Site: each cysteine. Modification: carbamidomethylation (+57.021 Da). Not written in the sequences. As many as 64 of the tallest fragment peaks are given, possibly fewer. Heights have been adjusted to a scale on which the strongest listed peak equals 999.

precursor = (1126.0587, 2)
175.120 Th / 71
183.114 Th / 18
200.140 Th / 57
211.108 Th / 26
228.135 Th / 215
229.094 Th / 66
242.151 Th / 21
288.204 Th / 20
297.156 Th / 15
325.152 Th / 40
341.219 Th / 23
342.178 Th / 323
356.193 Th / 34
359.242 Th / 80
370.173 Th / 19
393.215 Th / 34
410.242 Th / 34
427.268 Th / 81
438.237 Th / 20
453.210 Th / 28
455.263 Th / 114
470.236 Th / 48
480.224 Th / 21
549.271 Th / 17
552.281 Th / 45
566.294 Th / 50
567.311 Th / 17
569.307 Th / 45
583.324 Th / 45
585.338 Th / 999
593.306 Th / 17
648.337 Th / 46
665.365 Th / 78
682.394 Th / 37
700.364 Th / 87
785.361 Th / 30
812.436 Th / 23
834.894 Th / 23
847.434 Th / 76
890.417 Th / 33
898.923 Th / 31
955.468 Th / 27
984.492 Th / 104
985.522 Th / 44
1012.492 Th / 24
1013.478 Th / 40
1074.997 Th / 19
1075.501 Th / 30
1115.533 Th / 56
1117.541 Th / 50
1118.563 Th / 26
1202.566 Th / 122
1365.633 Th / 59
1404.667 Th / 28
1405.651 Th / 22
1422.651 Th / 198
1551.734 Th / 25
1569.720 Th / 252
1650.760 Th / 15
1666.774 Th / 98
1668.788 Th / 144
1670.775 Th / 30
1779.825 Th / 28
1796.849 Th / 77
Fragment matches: y1+ = 175.120, y2+ = 288.204, y3+ = 359.242, y5+ = 585.338, y6+ = 700.364, y7+ = 847.434, y8+ = 984.492, y9+ = 1115.533, y10+ = 1202.566, y11+ = 1365.633, y12+ = 1422.651, y13+ = 1569.720, y13++ = 785.361, y14+ = 1668.788, y14++ = 834.894, y15+ = 1796.849, y15++ = 898.923, y16++ = 955.468, y17++ = 1012.492, b2+ = 228.135, b3+ = 342.178, b4+ = 455.263, b5+ = 583.324, b6+ = 682.394, b12+ = 1404.667, b13+ = 1551.734, b14+ = 1666.774, y9-H2O++ = 549.271, y15-NH3+ = 1779.825, y15-NH3++ = 890.417, b2-NH3+ = 211.108, b3-NH3+ = 325.152, b4-NH3+ = 438.237, b5-NH3+ = 566.294, b6-NH3+ = 665.365, b7-NH3+ = 812.436, b10-H2O+ = 1118.563, a2+ = 200.140, a4+ = 427.268, prec-NH3++ = 1117.541, internal NN = 229.094, internal IQ = 242.151, internal IQV = 341.219, internal NIQ = 356.193, internal NNIQ = 470.236
Assignment: INNIQVFGYSMHFDPEAIR [almost certain, 99%]
PTMs: none
Elemental formula: C102H151N27O29S
Calculated monoisotopic mass: 2250.0892 Da
Precursor mass error: +6.1 ppm
Backbone bonds with an ion: 16 of 18
From protein: BMP/retinoic acid-inducible neural-specific protein 3 (BRINP3, Q76B58)
Taxon: Homo sapiens

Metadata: Species sampled: Homo sapiens. The peptides result from digestion with trypsin. Ions fragmented via HCD.